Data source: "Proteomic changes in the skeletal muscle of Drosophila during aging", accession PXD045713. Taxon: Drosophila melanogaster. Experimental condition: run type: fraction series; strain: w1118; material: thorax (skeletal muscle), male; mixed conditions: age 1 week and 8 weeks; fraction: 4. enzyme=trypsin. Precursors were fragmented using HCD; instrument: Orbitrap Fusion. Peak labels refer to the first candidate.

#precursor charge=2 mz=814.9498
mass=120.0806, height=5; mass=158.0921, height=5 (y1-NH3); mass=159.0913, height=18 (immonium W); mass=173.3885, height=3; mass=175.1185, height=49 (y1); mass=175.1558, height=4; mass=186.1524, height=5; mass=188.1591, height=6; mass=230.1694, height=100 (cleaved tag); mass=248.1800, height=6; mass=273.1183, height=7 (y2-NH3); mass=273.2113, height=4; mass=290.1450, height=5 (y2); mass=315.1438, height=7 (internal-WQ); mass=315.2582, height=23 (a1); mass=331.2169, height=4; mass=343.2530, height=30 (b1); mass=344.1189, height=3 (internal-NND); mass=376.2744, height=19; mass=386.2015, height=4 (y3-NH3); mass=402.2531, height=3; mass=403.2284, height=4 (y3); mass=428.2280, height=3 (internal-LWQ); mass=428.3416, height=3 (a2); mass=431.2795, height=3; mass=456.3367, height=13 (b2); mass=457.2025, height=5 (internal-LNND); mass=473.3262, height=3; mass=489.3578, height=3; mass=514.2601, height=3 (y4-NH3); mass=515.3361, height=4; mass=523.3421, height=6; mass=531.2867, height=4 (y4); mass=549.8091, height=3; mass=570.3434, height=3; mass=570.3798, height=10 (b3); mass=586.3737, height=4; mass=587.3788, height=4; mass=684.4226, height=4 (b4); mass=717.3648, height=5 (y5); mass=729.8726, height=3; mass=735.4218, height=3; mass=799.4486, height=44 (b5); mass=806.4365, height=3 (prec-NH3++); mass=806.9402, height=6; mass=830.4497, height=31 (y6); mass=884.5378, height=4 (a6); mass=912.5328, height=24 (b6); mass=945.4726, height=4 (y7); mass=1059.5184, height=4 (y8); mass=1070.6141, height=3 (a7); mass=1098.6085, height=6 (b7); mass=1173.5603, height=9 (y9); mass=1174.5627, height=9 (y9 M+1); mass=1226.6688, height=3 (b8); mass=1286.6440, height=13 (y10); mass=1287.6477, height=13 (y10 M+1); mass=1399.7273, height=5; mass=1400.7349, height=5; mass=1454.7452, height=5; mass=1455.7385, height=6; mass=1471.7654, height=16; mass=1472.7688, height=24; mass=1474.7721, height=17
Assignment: (tmt)-LLNNDLWQLDR
Match probability: 99%
Theoretical neutral mass: 1627.8885 Da
Explained intensity: 72%
Bond coverage: 10 of 10
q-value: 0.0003
From protein: Crystallin, isoform A (Crys, Q9VKE2)
Location: 441-451
Species: Drosophila melanogaster
Measured neutral mass: 1627.885 Da
Order taken from the database: none